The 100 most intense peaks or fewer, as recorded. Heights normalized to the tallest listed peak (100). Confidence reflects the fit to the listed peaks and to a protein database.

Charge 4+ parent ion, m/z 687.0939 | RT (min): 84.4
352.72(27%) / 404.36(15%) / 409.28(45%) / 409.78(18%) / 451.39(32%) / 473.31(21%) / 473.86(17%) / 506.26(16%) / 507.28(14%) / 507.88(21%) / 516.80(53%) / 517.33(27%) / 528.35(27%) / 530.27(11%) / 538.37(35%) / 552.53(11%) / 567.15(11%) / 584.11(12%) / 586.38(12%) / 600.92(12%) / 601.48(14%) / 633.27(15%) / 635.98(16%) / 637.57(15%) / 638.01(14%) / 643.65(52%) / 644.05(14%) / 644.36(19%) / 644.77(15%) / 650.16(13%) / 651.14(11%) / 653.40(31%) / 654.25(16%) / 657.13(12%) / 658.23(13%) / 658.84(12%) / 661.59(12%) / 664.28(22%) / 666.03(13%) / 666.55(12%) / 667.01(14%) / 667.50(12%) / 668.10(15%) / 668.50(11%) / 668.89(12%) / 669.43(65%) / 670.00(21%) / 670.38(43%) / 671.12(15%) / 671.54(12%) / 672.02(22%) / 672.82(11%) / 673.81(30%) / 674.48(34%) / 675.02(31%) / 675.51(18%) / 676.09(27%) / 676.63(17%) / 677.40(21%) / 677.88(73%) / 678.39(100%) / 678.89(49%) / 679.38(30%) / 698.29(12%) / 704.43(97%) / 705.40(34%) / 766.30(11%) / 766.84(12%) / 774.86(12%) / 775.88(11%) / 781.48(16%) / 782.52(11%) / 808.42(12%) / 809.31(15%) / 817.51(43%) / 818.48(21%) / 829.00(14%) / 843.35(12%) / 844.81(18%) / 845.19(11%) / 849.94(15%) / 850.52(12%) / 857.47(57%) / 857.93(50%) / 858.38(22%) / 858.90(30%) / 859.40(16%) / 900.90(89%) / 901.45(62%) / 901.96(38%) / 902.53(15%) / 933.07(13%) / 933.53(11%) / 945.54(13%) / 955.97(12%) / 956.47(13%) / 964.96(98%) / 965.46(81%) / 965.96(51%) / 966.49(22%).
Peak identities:
- 404.36: b1
- 451.39: y1
- 538.37: y2
- 653.40: y3
- 654.25: y3+i
- 704.43: b4
- 705.40: b4+i
- 774.86: b12(2+)
- 781.48: y4
- 817.51: b5
- 829.00: y12(2+)
- 857.47: y13(2+)
- 900.90: y14(2+)
- 945.54: b6
- 964.96: y15(2+)
Putative IDs:
1) (itraq8)-VDNALQSGN(deam)SQESVTEQDSK(itraq8), probability 50%
2) (itraq8)-VDNALQSGNSQ(deam)ESVTEQDSK(itraq8), probability 40%
Observed mass: 2744.346 Da

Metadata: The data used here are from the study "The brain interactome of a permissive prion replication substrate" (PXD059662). Taxon: Mus musculus. Recorded for this sample: material: brain; treatment: in vivo formaldehyde crosslinking (transcardiac perfusion); extract: anti-PrP immunoprecipitation eluate (HuM-D18 Fab), tryptic peptides. The proteins had been digested by trypsin. MS2 spectra: CID, acquired on Orbitrap Fusion. Fragment masses are of low resolution, good to about 0.5 m/z.